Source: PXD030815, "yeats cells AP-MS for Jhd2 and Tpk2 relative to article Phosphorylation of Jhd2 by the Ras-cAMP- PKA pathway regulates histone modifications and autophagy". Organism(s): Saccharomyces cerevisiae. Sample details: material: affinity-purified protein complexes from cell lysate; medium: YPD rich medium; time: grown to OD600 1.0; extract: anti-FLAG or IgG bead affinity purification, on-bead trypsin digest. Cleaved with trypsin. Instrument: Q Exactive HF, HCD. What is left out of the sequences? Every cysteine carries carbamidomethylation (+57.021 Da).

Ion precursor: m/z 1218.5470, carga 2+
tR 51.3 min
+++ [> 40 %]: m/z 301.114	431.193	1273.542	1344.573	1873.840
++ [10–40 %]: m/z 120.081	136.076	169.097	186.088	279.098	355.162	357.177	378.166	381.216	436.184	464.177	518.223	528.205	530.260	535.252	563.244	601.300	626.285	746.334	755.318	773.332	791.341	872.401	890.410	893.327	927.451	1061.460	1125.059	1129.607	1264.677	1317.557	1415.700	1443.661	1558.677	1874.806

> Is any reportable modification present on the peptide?
No, none to report.

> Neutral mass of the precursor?
With 1.00728 as the proton mass, (m/z − 1.00728) × 2 = 2435.079 Da.

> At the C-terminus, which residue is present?
Lysine, i.e. K.

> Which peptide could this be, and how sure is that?
GQDYVPAFDVAPDWESYDYAK - 90%

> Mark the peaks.
  120.081 imm. F
  136.076 imm. Y
  169.097 internal PA
  186.088 b2
  279.098 internal DY
  301.114 b3
  378.166 internal DYV
  381.216 y3
  431.193 internal PAFD
  436.184 a4
  464.177 b4
  530.260 internal PAFDV
  535.252 a5
  563.244 b5
  601.300 internal PAFDVA
  746.334 y6
  1061.460 y8
  1273.542 y10
  1344.573 y11
  1443.661 y12
  1558.677 y13
  1873.840 y16

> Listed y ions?
y3, y6, y8, y10, y11, y12, y13 and y16.

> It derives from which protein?
Elongation factor 1-gamma 1 (CAM1, P29547), residues 357 to 377.

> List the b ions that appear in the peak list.
b2, b3, b4 and b5.

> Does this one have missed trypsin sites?
Zero missed sites.